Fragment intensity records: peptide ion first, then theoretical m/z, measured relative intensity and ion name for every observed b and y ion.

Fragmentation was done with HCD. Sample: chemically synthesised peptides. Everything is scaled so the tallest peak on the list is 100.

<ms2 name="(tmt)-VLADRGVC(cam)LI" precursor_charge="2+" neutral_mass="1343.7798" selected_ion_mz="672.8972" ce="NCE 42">
<mz_array>132.10 245.19 329.24 392.75 405.22 421.26 442.32 470.79 513.36 550.81 607.35 628.39 717.41 784.49 832.43 903.47 940.58 1016.56</mz_array>
<intensity_array>10 19 100 32 11 13 48 9 35 34 10 70 74 2 9 35 2 51</intensity_array>
<label>"y1" "y2" "b1" "b5++" "y3" "b6++" "b2" "b7++" "b3" "b8++" "b9++" "b4" "y6" "b5" "y7" "y8" "b7" "y9"</label>
</ms2>

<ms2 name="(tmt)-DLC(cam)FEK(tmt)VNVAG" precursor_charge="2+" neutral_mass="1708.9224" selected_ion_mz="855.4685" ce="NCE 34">
<mz_array>345.20 458.28 618.31 626.34 675.88 732.90 765.38 782.43 816.51 817.95 894.42 945.56 1092.63 1251.68 1252.66 1365.74 1464.79</mz_array>
<intensity_array>30 11 12 35 31 100 6 53 8 32 13 4 4 2 6 5 1</intensity_array>
<label>"b1" "b2" "b3" "b6++" "b7++" "b8++" "b4" "b9++" "y6" "b10++" "b5" "y7" "y8" "b6" "y9" "y10" "b8"</label>
</ms2>

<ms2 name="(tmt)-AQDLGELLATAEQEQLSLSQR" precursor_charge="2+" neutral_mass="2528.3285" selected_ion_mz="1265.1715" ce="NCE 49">
<mz_array>175.12 301.21 303.18 390.21 429.27 503.29 544.29 590.33 657.38 703.41 714.40 831.47 843.44 956.53 960.51 1069.61 1088.57 1140.65 1241.69 1288.65</mz_array>
<intensity_array>22 44 5 7 26 4 100 5 19 3 28 5 62 24 2 8 3 3 1 1</intensity_array>
<label>"y1" "b1" "y2" "y3" "b2" "y4" "b3" "y5" "b4" "y6" "b5" "y7" "b6" "b7" "y8" "b8" "y9" "b9" "b10" "y11"</label>
</ms2>

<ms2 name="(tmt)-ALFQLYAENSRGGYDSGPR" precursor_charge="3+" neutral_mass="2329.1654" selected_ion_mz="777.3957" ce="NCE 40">
<mz_array>165.10 175.12 272.17 301.21 329.19 414.29 416.23 526.25 531.25 561.36 583.27 683.31 689.42 694.32 751.34 761.91 764.84 802.50 808.36 821.38 885.41 957.98 965.57 1001.50 1015.49 1030.01 1078.53 1165.65</mz_array>
<intensity_array>4 13 6 37 6 34 100 1 3 27 5 1 41 1 5 1 2 22 15 2 2 8 6 1 2 1 2 2</intensity_array>
<label>"y3++" "y1" "y2" "b1" "y3" "b2" "y4" "y10++" "y5" "b3" "y11++" "y13++" "b4" "y6" "y7" "b11++" "y14++" "b5" "y8" "y15++" "y16++" "b15++" "b6" "b16++" "y18++" "b17++" "b18++" "b8"</label>
</ms2>

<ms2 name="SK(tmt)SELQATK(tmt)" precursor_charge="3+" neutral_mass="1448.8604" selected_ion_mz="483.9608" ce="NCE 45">
<mz_array>239.17 376.28 445.30 477.32 532.33 548.36 661.37 676.42 774.46</mz_array>
<intensity_array>3 100 78 72 46 68 75 11 5</intensity_array>
<label>"y2++" "y1" "b2" "y2" "b3" "y3" "b4" "y4" "b5"</label>
</ms2>

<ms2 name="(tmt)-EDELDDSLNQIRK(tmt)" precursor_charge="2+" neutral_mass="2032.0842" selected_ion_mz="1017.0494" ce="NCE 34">
<mz_array>359.21 376.28 474.24 500.83 532.38 544.34 601.86 603.28 645.46 715.91 716.37 773.52 780.43 829.42 831.39 837.95 887.56 946.42 1033.45 1087.68 1146.54 1202.71 1260.58 1317.73 1388.64 1430.82 1559.86 1674.89</mz_array>
<intensity_array>35 50 100 2 12 48 42 41 8 10 20 8 35 19 72 17 9 81 9 81 6 37 4 8 2 6 6 3</intensity_array>
<label>"b1" "y1" "b2" "y6++" "y2" "y7++" "y8++" "b3" "y3" "y10++" "b4" "y4" "y11++" "b12++" "b5" "y12++" "y5" "b6" "b7" "y7" "b8" "y8" "b9" "y9" "b10" "y10" "y11" "y12"</label>
</ms2>

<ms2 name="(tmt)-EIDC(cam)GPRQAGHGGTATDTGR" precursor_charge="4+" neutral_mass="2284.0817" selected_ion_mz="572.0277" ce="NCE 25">
<mz_array>333.19 484.24 503.25 522.25 549.26 555.94 566.93 579.62 587.32 620.30 651.64 657.33 725.86 835.39</mz_array>
<intensity_array>33 33 33 17 33 33 100 17 67 17 50 33 17 33</intensity_array>
<label>"y3" "b11+++" "b12+++" "b13+++" "y5" "b14+++" "y17+++" "b15+++" "b3" "y6" "b17+++" "b10++" "b11++" "y9"</label>
</ms2>

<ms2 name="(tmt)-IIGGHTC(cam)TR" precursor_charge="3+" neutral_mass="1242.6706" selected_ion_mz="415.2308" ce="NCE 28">
<mz_array>175.12 269.13 276.17 337.66 343.25 354.22 366.17 394.68 404.75 436.20 451.22 456.34 484.76 513.36 535.29 537.24 570.38 674.30 707.44 731.33 788.35 901.43</mz_array>
<intensity_array>10 3 5 20 17 28 3 3 13 36 9 7 3 18 6 100 96 3 3 2 6 3</intensity_array>
<label>"y1" "y4++" "y2" "y5++" "b1" "b5++" "y6++" "y7++" "b6++" "y3" "y8++" "b2" "b7++" "b3" "b8++" "y4" "b4" "y5" "b5" "y6" "y7" "y8"</label>
</ms2>

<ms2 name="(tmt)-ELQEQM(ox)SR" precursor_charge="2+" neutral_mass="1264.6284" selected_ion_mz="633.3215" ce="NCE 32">
<mz_array>175.12 262.15 359.21 472.30 537.24 600.36 666.29 729.40 794.35 857.46 907.43 1004.49 1091.52</mz_array>
<intensity_array>56 28 81 43 32 61 10 100 19 71 27 14 16</intensity_array>
<label>"y1" "y2" "b1" "b2" "y4" "b3" "y5" "b4" "y6" "b5" "y7" "b6" "b7"</label>
</ms2>

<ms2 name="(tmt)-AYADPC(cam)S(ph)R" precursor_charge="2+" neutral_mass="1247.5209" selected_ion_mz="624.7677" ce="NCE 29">
<mz_array>175.12 301.21 464.27 599.20 650.33</mz_array>
<intensity_array>3 2 1 19 100</intensity_array>
<label>"y1" "b1" "b2" "y4" "b4"</label>
</ms2>

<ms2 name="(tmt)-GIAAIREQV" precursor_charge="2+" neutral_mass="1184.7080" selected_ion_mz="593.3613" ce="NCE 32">
<mz_array>118.09 246.14 287.19 375.19 400.28 406.27 470.79 471.31 531.29 534.82 542.35 644.37 655.43 715.41 786.45 811.54 899.53</mz_array>
<intensity_array>6 14 29 6 45 66 44 44 9 61 100 9 67 16 42 3 13</intensity_array>
<label>"y1" "y2" "b1" "y3" "b2" "b6++" "b7++" "b3" "y4" "b8++" "b4" "y5" "b5" "y6" "y7" "b6" "y8"</label>
</ms2>

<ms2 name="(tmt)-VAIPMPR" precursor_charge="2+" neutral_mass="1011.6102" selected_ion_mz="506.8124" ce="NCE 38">
<mz_array>175.12 272.17 329.24 400.28 403.21 500.26 513.36 610.41 613.35 684.39 741.45</mz_array>
<intensity_array>20 16 23 46 2 29 100 8 8 31 29</intensity_array>
<label>"y1" "y2" "b1" "b2" "y3" "y4" "b3" "b4" "y5" "y6" "b5"</label>
</ms2>

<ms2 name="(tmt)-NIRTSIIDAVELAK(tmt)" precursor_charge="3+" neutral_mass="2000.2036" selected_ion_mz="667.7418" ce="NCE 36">
<mz_array>280.70 307.20 376.28 401.24 447.31 457.30 457.78 514.33 560.40 571.84 607.36 656.89 689.44 721.41 777.96 788.51 813.47 829.51 859.55 914.56 974.57 1027.65 1087.66 1142.67 1213.71 1312.78 1441.82 1625.94</mz_array>
<intensity_array>1 2 19 3 35 3 5 7 26 100 42 30 30 44 10 8 5 2 18 4 5 2 2 9 5 2 4 1</intensity_array>
<label>"y3++" "b3++" "y1" "b5++" "y2" "b2" "b6++" "b7++" "y3" "b8++" "b9++" "b10++" "y4" "b11++" "b12++" "y5" "b13++" "y13++" "y6" "b6" "y7" "b7" "y8" "b8" "b9" "b10" "b11" "b13"</label>
</ms2>